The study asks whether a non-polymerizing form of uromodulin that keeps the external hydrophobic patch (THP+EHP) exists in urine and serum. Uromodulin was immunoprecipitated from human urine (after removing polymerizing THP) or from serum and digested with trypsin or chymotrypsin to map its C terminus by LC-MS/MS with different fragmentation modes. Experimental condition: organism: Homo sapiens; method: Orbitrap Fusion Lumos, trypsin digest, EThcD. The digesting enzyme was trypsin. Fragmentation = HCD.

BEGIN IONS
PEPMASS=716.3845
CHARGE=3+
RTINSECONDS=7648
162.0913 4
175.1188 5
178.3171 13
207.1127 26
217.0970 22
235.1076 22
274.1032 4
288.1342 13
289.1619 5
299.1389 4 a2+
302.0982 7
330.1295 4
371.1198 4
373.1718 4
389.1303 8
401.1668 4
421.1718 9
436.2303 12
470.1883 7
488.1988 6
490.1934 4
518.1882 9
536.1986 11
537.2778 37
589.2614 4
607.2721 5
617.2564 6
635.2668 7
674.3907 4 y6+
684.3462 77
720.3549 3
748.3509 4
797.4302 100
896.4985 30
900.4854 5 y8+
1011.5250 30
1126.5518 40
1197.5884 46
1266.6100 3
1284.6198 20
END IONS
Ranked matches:
  YYTLTEHLILPEPIVMSK, probability 0.60